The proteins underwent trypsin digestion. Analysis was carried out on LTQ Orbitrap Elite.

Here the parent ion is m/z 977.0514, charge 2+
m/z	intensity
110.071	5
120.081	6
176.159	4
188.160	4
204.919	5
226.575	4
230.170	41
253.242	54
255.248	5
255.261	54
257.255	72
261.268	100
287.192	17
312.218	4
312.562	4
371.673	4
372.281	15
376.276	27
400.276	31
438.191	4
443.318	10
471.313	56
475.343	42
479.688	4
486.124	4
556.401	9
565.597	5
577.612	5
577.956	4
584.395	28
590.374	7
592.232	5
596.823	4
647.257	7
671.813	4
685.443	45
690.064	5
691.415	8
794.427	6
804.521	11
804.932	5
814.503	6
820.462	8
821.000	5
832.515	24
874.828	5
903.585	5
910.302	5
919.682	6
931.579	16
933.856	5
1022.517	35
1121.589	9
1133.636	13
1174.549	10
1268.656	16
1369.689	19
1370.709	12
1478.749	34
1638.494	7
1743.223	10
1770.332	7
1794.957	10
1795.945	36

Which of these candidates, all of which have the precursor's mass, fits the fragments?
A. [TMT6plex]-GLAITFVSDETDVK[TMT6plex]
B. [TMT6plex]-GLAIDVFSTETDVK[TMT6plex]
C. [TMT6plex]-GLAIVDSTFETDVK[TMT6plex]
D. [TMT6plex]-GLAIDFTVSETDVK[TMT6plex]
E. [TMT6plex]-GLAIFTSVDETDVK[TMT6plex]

[TMT6plex]-GLAITFVSDETDVK[TMT6plex], candidate A. Looking at matched b and y ions, we get 18 for A, 12 for B, 12 for C, 12 for D and 14 for E.

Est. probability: 99%
Fragment annotation: 376.276 [y1 +K[TMT6plex]] | 475.343 [y2 +V] | 590.374 [y3 +D] | 691.415 [y4 +T] | 820.462 [y5 +E] | 1022.517 [y7 +SD] | 1121.589 [y8 +V] | 1268.656 [y9 +F] | 1369.689 [y10 +T] | 287.192 [b1 +[TMT6plex]-G] | 400.276 [b2 +L] | 471.313 [b3 +A] | 584.395 [b4 +I] | 685.443 [b5 +T] | 832.515 [b6 +F] | 931.579 [b7 +V] | 1133.636 [b9 +SD] | 1478.749 [b12 +ETD] | 814.503 [b6-H2O] | 372.281 [a2] | 443.318 [a3] | 556.401 [a4] | 804.521 [a6] | 903.585 [a7] | 120.081 [F immonium] | 230.170 [tag ion]